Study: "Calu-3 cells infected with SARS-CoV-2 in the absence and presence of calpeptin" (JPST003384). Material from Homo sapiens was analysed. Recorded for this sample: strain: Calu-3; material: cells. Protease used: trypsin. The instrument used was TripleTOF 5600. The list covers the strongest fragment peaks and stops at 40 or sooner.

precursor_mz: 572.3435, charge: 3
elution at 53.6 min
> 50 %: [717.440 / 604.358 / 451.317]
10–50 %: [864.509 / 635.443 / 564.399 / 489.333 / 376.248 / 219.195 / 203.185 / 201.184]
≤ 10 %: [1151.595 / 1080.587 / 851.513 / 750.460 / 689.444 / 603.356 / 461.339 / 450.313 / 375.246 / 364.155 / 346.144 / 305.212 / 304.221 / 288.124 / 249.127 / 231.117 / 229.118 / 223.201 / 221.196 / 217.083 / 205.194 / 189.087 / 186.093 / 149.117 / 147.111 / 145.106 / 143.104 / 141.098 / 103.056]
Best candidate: (itraq8)-AIDLFTDAIK(itraq8) - near certain, 99%
PTMs: an iTRAQ 8-plex tag on the N-terminus and an iTRAQ 8-plex tag on K10; Calculated monoisotopic mass: 1714.0126 Da; Explained intensity: 72%; Bonds covered: 9 of 9; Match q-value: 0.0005; Precursor neutral mass: 1714.009 Da; Residues whose order the peaks leave open: none
Peak annotations:
229.118: internal ID
305.212: whole tag
376.248: b1
451.317: y1
461.339: a2
489.333: b2
564.399: y2
604.358: b3
635.443: y3
689.444: a4
717.440: b4
750.460: y4
851.513: y5
864.509: b5
1080.587: b7